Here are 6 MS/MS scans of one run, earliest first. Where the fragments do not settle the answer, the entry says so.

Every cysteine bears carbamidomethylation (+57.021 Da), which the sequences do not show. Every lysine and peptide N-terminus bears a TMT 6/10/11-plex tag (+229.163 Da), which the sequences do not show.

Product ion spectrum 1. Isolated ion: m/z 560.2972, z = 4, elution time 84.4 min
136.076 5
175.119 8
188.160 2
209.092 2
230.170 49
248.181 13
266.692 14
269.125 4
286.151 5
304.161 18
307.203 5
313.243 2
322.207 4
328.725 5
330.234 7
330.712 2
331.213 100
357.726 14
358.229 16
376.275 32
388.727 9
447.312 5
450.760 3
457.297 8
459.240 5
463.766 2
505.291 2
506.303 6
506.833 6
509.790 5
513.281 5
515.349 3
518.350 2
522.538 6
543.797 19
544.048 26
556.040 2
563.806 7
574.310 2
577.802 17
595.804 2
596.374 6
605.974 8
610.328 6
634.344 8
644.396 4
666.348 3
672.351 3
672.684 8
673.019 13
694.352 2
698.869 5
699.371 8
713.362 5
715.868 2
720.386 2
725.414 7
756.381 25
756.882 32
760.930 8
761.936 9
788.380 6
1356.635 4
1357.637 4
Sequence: QVREM[Oxidation]EAELEDERK with an M+2 precursor (0.99)
Ions assigned:
  230.170 tag ion
  266.692 y2++
  307.203 b3++
  322.207 y3-H2O++
  330.234 a1
  331.213 y3++
  358.229 b1
  376.275 y1
  388.727 y4++
  457.297 b2
  509.790 y6++
  515.349 y2-NH3
  543.797 precursor-CH4SO++++
  544.048 precursor-CH4SO++++ isotope
  574.310 y7++
  596.374 b3-NH3
  644.396 y3-NH3
  666.348 b9++
  725.414 b4-NH3
  788.380 b11++

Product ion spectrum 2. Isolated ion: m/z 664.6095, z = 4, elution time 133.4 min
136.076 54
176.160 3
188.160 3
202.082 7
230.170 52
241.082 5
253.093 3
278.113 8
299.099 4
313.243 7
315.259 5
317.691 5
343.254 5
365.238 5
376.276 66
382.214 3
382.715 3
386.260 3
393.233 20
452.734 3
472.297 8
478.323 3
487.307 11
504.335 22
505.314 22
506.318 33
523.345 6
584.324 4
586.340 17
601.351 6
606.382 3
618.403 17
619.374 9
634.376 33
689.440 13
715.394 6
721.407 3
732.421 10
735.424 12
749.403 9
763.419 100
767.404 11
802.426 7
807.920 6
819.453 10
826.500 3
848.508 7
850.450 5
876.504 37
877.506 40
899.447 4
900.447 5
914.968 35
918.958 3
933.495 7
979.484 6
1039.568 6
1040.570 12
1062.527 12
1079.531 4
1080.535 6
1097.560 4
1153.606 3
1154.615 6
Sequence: IENYTPDLPRADVDHAIEK with an M+1 precursor (0.99)
Ions assigned:
  136.076 imm Y
  230.170 tag ion
  315.259 a1
  343.254 b1
  376.276 y1
  472.297 b2
  487.307 y2-H2O
  505.314 y2
  506.318 y2 isotope
  586.340 b3
  618.403 y3
  689.440 y4
  721.407 a4
  749.403 b4
  807.920 b12++
  826.500 y5
  850.450 b5
  914.968 b14++
  1062.527 b7

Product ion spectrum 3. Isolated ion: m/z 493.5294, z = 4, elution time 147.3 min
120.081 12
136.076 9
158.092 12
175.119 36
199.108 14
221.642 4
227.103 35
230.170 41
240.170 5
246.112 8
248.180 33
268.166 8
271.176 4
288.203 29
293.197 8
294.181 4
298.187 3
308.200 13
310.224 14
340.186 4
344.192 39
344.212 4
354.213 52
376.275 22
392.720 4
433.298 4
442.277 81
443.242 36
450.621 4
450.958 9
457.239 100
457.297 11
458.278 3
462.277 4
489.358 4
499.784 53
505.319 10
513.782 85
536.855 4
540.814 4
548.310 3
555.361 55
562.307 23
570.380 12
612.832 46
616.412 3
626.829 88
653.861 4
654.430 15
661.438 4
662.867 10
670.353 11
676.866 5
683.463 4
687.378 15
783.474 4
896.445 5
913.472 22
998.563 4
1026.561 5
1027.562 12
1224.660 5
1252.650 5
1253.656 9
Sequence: WRDPELPEVLAM[Oxidation]LR with an M+1 precursor (0.90)
Ions assigned:
  158.092 y1-NH3
  175.119 y1
  199.108 int. PE-CO
  227.103 int. PE
  230.170 tag ion
  271.176 y2-NH3
  288.203 y2
  340.186 int. PEL
  344.192 b3++
  392.720 b4++
  442.277 y4-CH4SO
  457.239 b5++
  513.782 b6++
  555.361 y5-CH4SO
  562.307 b7++
  626.829 b8++
  654.430 y6-CH4SO
  670.353 b3-NH3
  687.378 b3
  783.474 y7-CH4SO
  896.445 b5-NH3
  913.472 b5
  998.563 a6
  1026.561 b6
  1027.562 b6 isotope
  1224.660 a8
  1252.650 b8
  1253.656 b8 isotope

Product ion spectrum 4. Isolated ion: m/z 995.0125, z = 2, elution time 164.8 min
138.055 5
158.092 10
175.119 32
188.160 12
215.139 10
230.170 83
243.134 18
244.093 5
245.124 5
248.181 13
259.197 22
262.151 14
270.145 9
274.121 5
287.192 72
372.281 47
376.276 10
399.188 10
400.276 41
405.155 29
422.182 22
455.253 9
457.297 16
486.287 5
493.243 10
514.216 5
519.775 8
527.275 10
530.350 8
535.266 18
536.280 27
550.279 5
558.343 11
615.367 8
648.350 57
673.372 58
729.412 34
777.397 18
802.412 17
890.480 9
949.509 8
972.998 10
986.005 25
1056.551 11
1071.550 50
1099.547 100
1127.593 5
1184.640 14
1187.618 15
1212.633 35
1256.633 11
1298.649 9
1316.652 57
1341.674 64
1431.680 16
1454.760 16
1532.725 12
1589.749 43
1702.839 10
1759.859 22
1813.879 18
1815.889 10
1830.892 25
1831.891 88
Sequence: GLGTDED[Dehydrated]SLIEIICSR (0.50); alternatively GLGTDEDS[Dehydrated]LIEIICSR (0.40)
Ions assigned, assuming the first:
  158.092 y1-NH3
  175.119 y1
  215.139 int. IE-CO
  230.170 tag ion
  243.134 int. IE
  245.124 y2-NH3
  259.197 a1
  262.151 y2
  274.121 int. IC
  287.192 b1
  372.281 a2
  400.276 b2
  405.155 y3-NH3
  422.182 y3
  457.297 b3
  530.350 a4
  535.266 y4
  558.343 b4
  648.350 y5
  673.372 b5
  777.397 y6
  802.412 b6
  890.480 y7
  986.005 precursor-H2O++
  1071.550 a9
  1099.547 b9
  1184.640 a10
  1187.618 y10
  1212.633 b10
  1298.649 y11-H2O
  1316.652 y11
  1341.674 b11
  1431.680 y12
  1454.760 b12
  1532.725 y13
  1589.749 y14
  1702.839 y15

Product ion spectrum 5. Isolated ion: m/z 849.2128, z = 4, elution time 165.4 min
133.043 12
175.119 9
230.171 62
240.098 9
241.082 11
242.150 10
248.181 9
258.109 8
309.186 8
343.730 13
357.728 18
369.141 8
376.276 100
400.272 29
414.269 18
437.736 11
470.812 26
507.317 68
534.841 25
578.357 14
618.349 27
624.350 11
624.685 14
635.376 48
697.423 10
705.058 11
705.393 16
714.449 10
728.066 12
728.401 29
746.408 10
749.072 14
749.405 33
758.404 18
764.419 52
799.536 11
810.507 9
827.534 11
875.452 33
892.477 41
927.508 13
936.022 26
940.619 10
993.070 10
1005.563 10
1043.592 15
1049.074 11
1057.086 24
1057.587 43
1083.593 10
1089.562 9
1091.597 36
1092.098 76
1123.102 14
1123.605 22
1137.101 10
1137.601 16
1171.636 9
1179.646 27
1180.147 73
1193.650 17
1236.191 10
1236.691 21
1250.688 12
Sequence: RVTQILQSPAFREDLECLIQEQMK with an M+3 precursor (0.99)
Ions assigned:
  133.043 imm C(cam)
  230.171 tag ion
  240.098 int. QE-H2O
  242.150 int. QI
  258.109 int. QE
  357.728 b4++
  376.276 y1
  414.269 b5++
  437.736 y5-H2O++
  470.812 b6++
  507.317 y2
  534.841 b7++
  578.357 b8++
  618.349 y3-NH3
  624.350 b14+++
  624.685 b14+++ isotope
  635.376 y3
  697.423 b4-NH3
  705.058 b16+++
  705.393 b16+++ isotope
  714.449 b4
  746.408 y4-H2O
  758.404 b17+++
  764.419 y4
  799.536 a5
  810.507 b5-NH3
  827.534 b5
  875.452 y5-NH3
  892.477 y5
  927.508 b14-NH3++
  936.022 b14++
  940.619 b6
  1005.563 y6
  1057.086 b16++
  1057.587 b16++ isotope
  1137.101 b17++
  1137.601 b17++ isotope
  1193.650 b18++

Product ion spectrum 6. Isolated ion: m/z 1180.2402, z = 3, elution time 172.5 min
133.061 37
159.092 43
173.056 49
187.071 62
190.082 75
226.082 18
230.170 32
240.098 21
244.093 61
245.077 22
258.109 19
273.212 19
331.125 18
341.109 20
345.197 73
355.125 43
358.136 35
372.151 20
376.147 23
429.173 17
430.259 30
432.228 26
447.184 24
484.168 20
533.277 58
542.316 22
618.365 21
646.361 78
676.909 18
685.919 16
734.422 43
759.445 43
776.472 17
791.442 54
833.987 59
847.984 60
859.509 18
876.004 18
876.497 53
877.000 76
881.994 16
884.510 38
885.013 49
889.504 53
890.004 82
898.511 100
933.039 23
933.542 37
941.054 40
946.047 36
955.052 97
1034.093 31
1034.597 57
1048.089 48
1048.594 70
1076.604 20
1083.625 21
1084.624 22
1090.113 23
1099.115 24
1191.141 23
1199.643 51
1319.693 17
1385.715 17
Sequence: DSTLIM[Oxidation]QLLRDNLTLWTSDQQDEEAGEGN with an M+1 precursor (0.80); alternatively anything else (0.20)
Ions assigned:
  133.061 y1
  159.092 imm W
  173.056 y2-NH3
  190.082 y2
  226.082 int. GEG-H2O
  230.170 tag ion
  240.098 int. EAG-H2O
  244.093 int. GEG
  258.109 int. EAG
  331.125 int. SDQ
  345.197 b1
  358.136 y4-H2O
  372.151 int. DQQ
  376.147 y4
  429.173 y5-H2O
  432.228 b2
  447.184 y5
  533.277 b3
  618.365 a4
  646.361 b4
  759.445 b5
  1083.625 b8-CH4SO
  1084.624 b8-CH4SO isotope

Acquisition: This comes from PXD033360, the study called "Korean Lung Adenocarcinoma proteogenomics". The sample was taken from Homo sapiens. Proteins were digested with trypsin. Recorded with HCD fragmentation (instrument: Q Exactive).